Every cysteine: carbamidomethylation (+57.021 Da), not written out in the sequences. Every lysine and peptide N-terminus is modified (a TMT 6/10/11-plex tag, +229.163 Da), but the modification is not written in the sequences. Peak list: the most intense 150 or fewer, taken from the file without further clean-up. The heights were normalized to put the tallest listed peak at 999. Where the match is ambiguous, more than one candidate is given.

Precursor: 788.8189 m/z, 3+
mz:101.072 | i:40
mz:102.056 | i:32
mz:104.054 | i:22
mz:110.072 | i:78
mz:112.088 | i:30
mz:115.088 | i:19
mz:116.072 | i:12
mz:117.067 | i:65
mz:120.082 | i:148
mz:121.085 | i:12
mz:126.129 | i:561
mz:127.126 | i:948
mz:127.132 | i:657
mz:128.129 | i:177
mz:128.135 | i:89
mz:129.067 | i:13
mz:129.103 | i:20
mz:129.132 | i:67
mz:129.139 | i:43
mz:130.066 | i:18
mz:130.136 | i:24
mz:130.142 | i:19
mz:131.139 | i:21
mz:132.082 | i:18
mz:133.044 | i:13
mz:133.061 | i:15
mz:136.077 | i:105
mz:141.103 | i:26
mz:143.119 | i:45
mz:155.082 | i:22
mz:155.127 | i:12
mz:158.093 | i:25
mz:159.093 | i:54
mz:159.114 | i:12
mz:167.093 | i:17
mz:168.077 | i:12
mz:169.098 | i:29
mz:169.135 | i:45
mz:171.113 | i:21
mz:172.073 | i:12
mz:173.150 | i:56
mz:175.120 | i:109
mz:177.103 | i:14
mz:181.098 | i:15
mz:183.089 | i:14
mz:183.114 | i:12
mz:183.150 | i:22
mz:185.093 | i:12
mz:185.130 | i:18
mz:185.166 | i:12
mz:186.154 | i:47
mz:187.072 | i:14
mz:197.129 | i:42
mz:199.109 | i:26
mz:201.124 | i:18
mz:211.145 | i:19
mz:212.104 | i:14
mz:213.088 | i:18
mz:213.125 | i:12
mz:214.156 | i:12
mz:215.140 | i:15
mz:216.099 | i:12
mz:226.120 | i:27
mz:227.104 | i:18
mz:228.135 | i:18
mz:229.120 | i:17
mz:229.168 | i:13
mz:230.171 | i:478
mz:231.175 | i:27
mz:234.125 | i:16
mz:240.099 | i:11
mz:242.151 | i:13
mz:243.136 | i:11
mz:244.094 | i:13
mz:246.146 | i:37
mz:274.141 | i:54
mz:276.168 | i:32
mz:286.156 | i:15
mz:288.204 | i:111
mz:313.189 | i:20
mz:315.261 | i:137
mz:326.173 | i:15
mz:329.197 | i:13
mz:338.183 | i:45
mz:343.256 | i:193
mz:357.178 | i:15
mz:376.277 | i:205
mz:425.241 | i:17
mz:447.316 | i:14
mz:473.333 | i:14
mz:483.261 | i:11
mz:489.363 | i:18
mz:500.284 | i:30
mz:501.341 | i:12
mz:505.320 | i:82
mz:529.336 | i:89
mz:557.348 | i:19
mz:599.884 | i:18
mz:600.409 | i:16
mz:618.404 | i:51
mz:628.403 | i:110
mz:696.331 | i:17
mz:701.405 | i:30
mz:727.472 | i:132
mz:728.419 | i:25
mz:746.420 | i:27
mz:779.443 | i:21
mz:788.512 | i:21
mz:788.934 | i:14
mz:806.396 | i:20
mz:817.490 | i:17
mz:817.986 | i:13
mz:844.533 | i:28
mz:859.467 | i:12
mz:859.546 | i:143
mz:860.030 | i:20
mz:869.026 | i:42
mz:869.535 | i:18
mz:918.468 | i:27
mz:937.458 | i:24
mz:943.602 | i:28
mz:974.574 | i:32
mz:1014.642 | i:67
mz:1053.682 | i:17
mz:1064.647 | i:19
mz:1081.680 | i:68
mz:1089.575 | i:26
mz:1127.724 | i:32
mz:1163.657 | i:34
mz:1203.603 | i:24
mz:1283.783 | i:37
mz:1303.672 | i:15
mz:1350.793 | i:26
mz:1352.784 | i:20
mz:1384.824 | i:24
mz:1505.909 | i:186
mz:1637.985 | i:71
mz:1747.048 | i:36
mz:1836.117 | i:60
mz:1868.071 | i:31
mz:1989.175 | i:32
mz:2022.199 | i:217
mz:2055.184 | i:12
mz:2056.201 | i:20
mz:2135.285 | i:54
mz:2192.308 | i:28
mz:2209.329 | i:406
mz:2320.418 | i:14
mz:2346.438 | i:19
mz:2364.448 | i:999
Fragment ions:
ion	m/z
y1	376.277
y2	505.320
y3	618.404
y6	859.546
y7	974.574
y10	1283.783
y13	1637.985
y14^2+	869.026
y15	1836.117
y16	2022.199
b1	343.256
b2	529.336
b3	628.403
b4	727.472
b7	1081.680
b11	1505.909
b13^2+	817.490
b14	1747.048
b16	1989.175
y14-H2O^2+	860.030
b7-NH3	1064.647
a1	315.261
a2	501.341
a3	600.409
a7	1053.682
p	2364.448
int. AGL	242.151
int. DAG	244.094
int. IDAG	357.178
int. PVID	425.241
E immonium	102.056
R-NH3 immonium	112.088
W immonium	159.093
whole tag	230.171
tag reporter	126.129
tag reporter	127.126
tag reporter	127.132
tag reporter	128.129
tag reporter	128.135
tag reporter	129.132
tag reporter	129.139
tag reporter	130.136
tag reporter	130.142
tag reporter	131.139
whole tag isotope	231.175
b13^2+ isotope	817.986
Sequences that fit:
1. IWVVPTRPVIDAGLIEK | very high
Mods: only the fixed ones | Intensity explained: 67% | Bonds covered: 11 of 16 | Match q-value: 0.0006 | Protein: Tetraacyldisaccharide 4'-kinase (lpxK, Q0KE17) | Residues the ladder does not order: P5-R7, P8-I10, A12-G13

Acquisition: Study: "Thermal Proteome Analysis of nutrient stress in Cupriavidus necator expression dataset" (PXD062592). The biological material was derived from Cupriavidus necator H16. The digest was prepared with trypsin. These spectra were measured on Q Exactive. The software merged each recognised isotope cluster into one peak at charge 1.